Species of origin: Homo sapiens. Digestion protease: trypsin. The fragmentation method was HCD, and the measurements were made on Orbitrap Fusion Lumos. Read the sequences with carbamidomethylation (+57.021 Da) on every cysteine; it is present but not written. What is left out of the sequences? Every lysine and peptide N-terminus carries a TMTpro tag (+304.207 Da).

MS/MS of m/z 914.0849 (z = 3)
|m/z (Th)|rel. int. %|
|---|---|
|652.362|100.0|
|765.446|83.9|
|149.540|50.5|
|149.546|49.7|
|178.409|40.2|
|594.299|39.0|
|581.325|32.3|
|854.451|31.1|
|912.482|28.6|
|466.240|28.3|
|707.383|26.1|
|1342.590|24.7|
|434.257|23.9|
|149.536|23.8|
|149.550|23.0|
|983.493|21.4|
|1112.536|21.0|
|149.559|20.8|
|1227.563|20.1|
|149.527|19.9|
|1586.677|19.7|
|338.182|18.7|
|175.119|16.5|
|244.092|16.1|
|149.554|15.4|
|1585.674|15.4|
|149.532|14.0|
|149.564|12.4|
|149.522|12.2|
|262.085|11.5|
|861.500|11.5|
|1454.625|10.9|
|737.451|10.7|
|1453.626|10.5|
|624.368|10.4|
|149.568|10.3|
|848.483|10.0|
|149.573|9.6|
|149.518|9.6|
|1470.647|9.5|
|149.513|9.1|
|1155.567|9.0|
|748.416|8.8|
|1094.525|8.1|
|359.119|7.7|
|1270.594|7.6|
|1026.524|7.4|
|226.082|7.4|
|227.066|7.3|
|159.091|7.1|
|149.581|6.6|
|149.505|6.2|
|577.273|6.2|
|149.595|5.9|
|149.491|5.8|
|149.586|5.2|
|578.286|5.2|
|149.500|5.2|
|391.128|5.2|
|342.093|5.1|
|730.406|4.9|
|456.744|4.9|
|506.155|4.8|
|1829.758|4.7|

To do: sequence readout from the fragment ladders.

The 3+ precursor ion, m/z 914.0849, has neutral mass 2739.233 Da.

y ladder, read from the C-terminal end, beginning with water plus a proton (19.018):
y1 175.119: +156.101 = R
y2 338.182: +163.063 = Y
y3 466.240: +128.058 = Q
y4 594.299: +128.059 = Q
y5 707.383: +113.084 = L/I
y6 854.451: +147.068 = F
y7 983.493: +129.042 = E
y8 1112.536: +129.043 = E
y9 1227.563: +115.027 = D
y10 1342.590: +115.027 = D
y11 1470.647: +128.057 = Q
y12 1585.674: +115.027 = D
What is left from the last y ion to MH+: 1154.57 = a gap, not read here

The b-ion series, read from the N-terminus, with a start of 1.007 (one proton):
b1 434.257: +433.250 = E with the terminal +304.21
b2 581.325: +147.068 = F
b3 652.362: +71.037 = A
b4 765.446: +113.084 = L/I
b5 912.482: +147.036 = M(+15.99)
b6 1026.524: +114.042 = N
b7 1155.567: +129.043 = E
b8 1270.594: +115.027 = D

So the match is EFAIM[Oxidation]NEDQDDEEFLQQYR, and its mass works out to 2739.229 Da. The masses do not tell L from I, so that choice is not read from the ladders.

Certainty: 0.99
Annotated peaks:
175.119  y1
226.082  int. NE-H2O
244.092  int. NE
262.085  int. M[Oxidation]N
338.182  y2
359.119  int. NED
391.128  int. M[Oxidation]NE
434.257  b1
466.240  y3
506.155  int. M[Oxidation]NED
577.273  y4-NH3
581.325  b2
594.299  y4
624.368  a3
652.362  b3
707.383  y5
737.451  a4
765.446  b4
848.483  b5-CH4SO
854.451  y6
912.482  b5
983.493  y7
1026.524  b6
1094.525  y8-H2O
1112.536  y8
1155.567  b7
1227.563  y9
1270.594  b8
1342.590  y10
1453.626  y11-NH3
1454.625  y11-NH3 M+1
1470.647  y11
1585.674  y12
1586.677  y12 M+1